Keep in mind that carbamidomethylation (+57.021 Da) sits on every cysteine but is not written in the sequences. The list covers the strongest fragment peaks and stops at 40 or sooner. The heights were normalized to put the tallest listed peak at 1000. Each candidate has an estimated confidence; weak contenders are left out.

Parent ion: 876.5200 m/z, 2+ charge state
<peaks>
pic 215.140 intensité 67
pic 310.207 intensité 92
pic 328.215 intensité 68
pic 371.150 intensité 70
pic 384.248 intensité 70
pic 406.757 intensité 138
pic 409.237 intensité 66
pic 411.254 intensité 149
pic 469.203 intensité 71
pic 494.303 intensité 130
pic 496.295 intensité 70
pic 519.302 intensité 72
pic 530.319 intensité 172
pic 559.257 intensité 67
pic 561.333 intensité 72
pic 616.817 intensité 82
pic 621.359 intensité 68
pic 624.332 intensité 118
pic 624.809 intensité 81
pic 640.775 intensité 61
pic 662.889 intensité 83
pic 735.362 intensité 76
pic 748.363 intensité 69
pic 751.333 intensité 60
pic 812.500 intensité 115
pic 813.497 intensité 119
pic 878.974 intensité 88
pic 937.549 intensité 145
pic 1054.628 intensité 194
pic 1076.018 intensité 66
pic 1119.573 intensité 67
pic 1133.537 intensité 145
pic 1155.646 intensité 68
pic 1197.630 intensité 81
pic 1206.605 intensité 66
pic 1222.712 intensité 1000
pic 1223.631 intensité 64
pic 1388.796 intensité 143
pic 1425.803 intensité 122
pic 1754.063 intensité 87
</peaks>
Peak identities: [(812.500, "y7"), (1054.628, "y9"), (1222.712, "y11"), (215.140, "b2"), (530.319, "b5"), (519.302, "y9-NH3++"), (621.359, "int(PALEPL)"), (813.497, "y7 13C")]
Best hit: TLLTTPALEPLQVSLR (highly likely, 90%)
Mods: none; Formula: C79H138N20O24; Theoretical neutral mass: 1751.0193 Da; Precursor error: +3.5 ppm; Matched intensity: 39%; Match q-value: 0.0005; Protein: Dynein axonemal heavy chain 3 (Dnah3, Q8BW94); Protein positions: 237-252; Residues whose order the peaks leave open: T1-L2, L3-T5, P6-A7, L8-E9, P10-R16

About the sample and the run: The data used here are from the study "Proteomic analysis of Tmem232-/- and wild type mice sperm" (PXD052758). The sample was prepared from Mus musculus. Sample details: material: sperm from caudal epididymis; time: 8 weeks old; multiplexed genotypes: Tmem232 knockout and wild type. Cleavage enzyme: trypsin. The mass spectrometer was timsTOF Pro. Fragment peaks have been charge-reduced to 1+ wherever their charge could be determined.